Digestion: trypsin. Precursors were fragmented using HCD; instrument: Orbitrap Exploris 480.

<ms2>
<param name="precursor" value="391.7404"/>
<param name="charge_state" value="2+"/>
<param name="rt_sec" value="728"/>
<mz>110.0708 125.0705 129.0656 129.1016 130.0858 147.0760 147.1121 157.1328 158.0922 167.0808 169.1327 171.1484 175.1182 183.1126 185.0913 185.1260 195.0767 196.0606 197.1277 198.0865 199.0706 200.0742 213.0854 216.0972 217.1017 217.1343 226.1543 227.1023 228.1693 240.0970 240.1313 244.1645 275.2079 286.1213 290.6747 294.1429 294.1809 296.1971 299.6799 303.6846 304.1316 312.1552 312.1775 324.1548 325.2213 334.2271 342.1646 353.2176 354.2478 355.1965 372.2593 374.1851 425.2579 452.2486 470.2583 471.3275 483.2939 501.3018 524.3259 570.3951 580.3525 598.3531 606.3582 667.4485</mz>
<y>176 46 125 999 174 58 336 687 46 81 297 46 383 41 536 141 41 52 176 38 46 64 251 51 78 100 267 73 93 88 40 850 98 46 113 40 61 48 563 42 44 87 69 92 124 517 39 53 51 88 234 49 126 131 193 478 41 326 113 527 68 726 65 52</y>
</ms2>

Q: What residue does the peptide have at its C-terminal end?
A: K, lysine.

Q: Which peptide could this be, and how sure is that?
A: DPVVKPK
Estimated confidence: 99%

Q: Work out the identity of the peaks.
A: y1 147.1121, y2 244.1645, y3 372.2593, y4 471.3275, y5 570.3951, y6 667.4485, y6 2+ 334.2271, b2 213.0854, b3 312.1552, y1-H2O 129.1016, y1-NH3 130.0858, y2-H2O 226.1543, y3-H2O 354.2478, b2-H2O 195.0767, b3-H2O 294.1429, a2 185.0913, internal PVV 296.1971, internal VKP 325.2213

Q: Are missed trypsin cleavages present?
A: Missed cleavages: none.

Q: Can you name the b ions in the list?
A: b2 and b3.

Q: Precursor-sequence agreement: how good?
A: Against the calculated m/z of 391.7422, the error is -4.5 ppm.

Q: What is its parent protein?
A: ATP-dependent RNA helicase DHX8 (DHX8, Q14562), residues 103 to 109 (shared; other genes: 1).